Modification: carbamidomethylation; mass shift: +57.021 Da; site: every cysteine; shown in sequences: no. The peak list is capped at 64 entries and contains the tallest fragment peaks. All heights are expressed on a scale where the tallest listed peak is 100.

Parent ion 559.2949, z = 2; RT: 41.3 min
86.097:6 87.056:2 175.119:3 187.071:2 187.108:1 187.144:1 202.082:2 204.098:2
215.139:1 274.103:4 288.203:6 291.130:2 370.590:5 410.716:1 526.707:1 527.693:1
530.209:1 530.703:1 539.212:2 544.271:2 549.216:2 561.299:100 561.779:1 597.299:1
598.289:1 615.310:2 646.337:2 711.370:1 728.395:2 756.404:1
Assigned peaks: 204.098 y2 +NA; 291.130 y3 +S; 215.139 b2 +IT; 544.271 b6; 615.310 b7 +A; 728.395 b8 +I; 187.071 y2-NH3; 274.103 y3-NH3; 597.299 b7-H2O; 598.289 b7-NH3; 711.370 b8-NH3; 187.144 a2; 86.097 L/I immonium; 87.056 N immonium
Possible sequences:
* ITGNASAIVSNA (prob. 0.99)
Molecular formula: C46H80N14O18 | Bonds covered: 6 of 11 | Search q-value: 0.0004 | Source protein: C-phycocyanin beta subunit (cpcB, Q54714) | Position in protein: 44-55 | Organism: Synechocystis sp.

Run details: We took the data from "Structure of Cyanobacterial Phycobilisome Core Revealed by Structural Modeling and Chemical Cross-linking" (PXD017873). The biological material was derived from Synechocystis sp. PCC 6803 substr. GT-S. Conditions of this sample: treatment: BS3 chemical cross-linking. Digestion was done with trypsin. Source instrument: Q Exactive HF.